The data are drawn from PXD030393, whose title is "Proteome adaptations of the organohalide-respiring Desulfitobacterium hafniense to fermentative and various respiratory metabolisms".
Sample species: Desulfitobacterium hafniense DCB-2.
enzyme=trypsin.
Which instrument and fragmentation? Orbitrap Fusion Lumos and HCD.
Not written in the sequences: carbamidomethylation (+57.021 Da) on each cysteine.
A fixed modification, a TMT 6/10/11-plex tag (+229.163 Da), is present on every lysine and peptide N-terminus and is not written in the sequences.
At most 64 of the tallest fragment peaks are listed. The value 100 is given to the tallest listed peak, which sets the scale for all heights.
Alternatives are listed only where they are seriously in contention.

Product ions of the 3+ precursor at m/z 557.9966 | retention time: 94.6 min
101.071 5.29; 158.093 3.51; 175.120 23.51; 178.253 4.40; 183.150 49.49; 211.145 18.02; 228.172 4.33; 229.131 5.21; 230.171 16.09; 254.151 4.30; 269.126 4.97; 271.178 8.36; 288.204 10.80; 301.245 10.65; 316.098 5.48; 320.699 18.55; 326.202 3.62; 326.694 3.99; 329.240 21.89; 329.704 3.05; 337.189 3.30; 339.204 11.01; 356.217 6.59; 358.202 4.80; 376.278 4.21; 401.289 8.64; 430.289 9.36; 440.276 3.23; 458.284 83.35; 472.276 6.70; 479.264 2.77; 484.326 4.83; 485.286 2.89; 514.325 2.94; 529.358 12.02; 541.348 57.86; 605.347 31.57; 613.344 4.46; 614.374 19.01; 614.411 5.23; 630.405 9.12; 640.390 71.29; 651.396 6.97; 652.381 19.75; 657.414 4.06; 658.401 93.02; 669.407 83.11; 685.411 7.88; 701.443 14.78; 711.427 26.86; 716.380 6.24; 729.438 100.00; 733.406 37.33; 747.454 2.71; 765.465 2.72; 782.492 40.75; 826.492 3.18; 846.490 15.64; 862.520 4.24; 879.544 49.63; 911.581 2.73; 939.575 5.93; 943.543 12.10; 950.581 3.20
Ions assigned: 175.120 (y1 +R) | 288.204 (y2 +L) | 401.289 (y3 +I) | 605.347 (y5 +GM[+15.9949]) | 733.406 (y6 +Q) | 846.490 (y7 +L) | 943.543 (y8 +P) | 472.276 (y8 2+) | 329.240 (b1 +V) | 458.284 (b2 +E) | 658.401 (b4 +VT) | 729.438 (b5 +A) | 826.492 (b6 +P) | 939.575 (b7 +L) | 158.093 (y1-NH3) | 271.178 (y2-NH3) | 484.326 (y4-CH4SO) | 541.348 (y5-CH4SO) | 669.407 (y6-CH4SO) | 716.380 (y6-NH3) | 782.492 (y7-CH4SO) | 879.544 (y8-CH4SO) | 950.581 (y9-CH4SO) | 440.276 (b2-H2O) | 640.390 (b4-H2O) | 711.427 (b5-H2O) | 301.245 (a1) | 430.289 (a2) | 529.358 (a3) | 630.405 (a4) | 701.443 (a5) | 911.581 (a7) | 183.150 (int. PL-CO) | 211.145 (int. PL) | 339.204 (int. PLQ) | 101.071 (imm(Q)) | 230.171 (whole tag)
Match: VEVTAPLQGM[+15.9949]ILR
Match confidence: 99%
Chemical formula: C71[13C]4H131N18[15N]O21S
Precursor error: +5.2 ppm
Matched intensity: 86%
Cleavages seen: 10 of 12
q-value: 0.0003
Organism: Desulfitobacterium hafniense
Neutral mass: 1670.968 Da
Order taken from the database: V3-T4, G9-M10